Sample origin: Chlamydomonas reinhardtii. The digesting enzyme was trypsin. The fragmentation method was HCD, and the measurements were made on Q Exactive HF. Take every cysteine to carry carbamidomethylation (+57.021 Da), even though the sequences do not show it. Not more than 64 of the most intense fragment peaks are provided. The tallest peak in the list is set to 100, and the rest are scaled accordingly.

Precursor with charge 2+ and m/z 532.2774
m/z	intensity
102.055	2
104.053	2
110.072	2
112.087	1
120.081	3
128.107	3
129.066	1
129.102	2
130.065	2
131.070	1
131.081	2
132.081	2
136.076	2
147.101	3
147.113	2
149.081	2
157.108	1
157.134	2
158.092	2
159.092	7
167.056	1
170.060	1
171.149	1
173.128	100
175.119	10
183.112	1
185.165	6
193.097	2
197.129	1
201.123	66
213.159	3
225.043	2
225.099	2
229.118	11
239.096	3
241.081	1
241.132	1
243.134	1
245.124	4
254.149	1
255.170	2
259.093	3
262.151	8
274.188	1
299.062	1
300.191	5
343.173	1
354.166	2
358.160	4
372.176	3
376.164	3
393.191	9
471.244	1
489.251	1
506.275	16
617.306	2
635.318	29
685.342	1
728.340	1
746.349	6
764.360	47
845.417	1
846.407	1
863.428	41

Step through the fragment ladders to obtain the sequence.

The 2+ precursor ion, m/z 532.2774, has neutral mass 1062.540 Da.

Series: y; read from: C-terminus; start: water plus a proton (19.018):
y1 175.119: +156.101 = R
y2 262.151: +87.032 = S
y3 393.191: +131.040 = M
y4 506.275: +113.084 = L/I
y5 635.318: +129.043 = E
y6 764.360: +129.042 = E
y7 863.428: +99.068 = V
Intact peptide (MH+) less the final y ion: 200.12 = a gap (could be L/I + S, or T + V, in either order)

The b ladder begins at 1.007 (a proton) and is read from the N-terminus:
b2 201.123: +200.116 = a gap (could be L/I + S, or T + V, in either order)
b3 300.191: +99.068 = V

Sequence with mass gaps: (200.116 Da)VEELMSR. Mass does not tell L from I, so L stands for either.

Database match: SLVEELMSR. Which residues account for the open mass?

200.116 Da is SL, whose residues add up to 200.116.
The whole peptide comes to 1062.538 Da, against 1062.540 measured.

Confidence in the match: confident
Peak labels: 175.119 y1 +R | 262.151 y2 +S | 393.191 y3 +M | 506.275 y4 +L | 635.318 y5 +E | 764.360 y6 +E | 863.428 y7 +V | 201.123 b2 +SL | 300.191 b3 +V | 157.108 y1-H2O | 158.092 y1-NH3 | 245.124 y2-NH3 | 376.164 y3-NH3 | 489.251 y4-NH3 | 617.306 y5-H2O | 746.349 y6-H2O | 845.417 y7-H2O | 846.407 y7-NH3 | 183.112 b2-H2O | 173.128 a2 | 185.165 LV-CO internal | 213.159 LV internal | 229.118 VE internal | 241.081 EE-H2O internal | 243.134 EL internal | 259.093 EE internal | 354.166 EEL-H2O internal | 358.160 VEE internal | 372.176 EEL internal | 471.244 LVEE internal | 102.055 immonium E | 104.053 immonium M | 112.087 immonium R-NH3